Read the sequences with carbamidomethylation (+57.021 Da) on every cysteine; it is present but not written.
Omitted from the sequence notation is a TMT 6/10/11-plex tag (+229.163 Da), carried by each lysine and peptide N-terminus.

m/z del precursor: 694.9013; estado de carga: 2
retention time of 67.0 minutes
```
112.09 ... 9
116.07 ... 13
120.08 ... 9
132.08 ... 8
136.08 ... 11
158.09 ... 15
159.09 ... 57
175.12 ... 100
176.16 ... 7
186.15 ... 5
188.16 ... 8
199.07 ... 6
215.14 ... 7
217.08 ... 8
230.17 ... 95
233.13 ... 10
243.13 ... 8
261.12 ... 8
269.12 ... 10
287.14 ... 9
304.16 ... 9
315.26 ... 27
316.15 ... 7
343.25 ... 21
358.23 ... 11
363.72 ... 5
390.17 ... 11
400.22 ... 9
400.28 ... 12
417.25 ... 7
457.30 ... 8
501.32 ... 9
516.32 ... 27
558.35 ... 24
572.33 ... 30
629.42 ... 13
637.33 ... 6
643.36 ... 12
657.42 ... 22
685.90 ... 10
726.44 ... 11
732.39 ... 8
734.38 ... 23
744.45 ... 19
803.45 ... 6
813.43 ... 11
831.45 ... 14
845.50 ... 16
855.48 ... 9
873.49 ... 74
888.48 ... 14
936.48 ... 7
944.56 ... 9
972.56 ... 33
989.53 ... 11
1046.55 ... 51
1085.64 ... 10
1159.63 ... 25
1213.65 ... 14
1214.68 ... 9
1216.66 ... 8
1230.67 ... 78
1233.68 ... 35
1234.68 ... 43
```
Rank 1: LGTGVSEVLER
How sure: near certain
Modified residues: only the fixed ones | Molecular formula: C57[13C]4H106N15[15N]O20 | Calculated monoisotopic mass: 1387.7874 Da | Error: +0.5 ppm | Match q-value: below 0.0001
Annotated peaks:
112.09: R-NH3 immonium
158.09: y(1)-NH3
175.12: y(1)
199.07: SE-H2O internal
215.14: LE-CO internal
217.08: SE internal
230.17: whole tag
243.13: LE internal
287.14: y(2)-NH3
304.16: y(2)
315.26: a(1)
316.15: VSE internal
343.25: b(1)
400.22: y(3)-NH3
400.28: b(2)
417.25: y(3)
501.32: b(3)
516.32: y(4)
558.35: b(4)
629.42: a(5)
657.42: b(5)
685.90: prec-H2O++
726.44: b(6)-H2O
732.39: y(6)
845.50: a(7)
855.48: b(7)-H2O
873.49: b(7)
888.48: y(8)
944.56: a(8)
972.56: b(8)
989.53: y(9)
1046.55: y(10)
1085.64: b(9)
1214.68: b(10)

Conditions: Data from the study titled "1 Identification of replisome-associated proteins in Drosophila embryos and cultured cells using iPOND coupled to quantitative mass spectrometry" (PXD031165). Organism of origin: Drosophila melanogaster. Sample conditions: extract: iPOND streptavidin pull-down of EdU-labelled nascent chromatin; multiplexed conditions: EdU pulse and thymidine chase replicates. The digest was prepared with trypsin. The peptide ions were fragmented by HCD.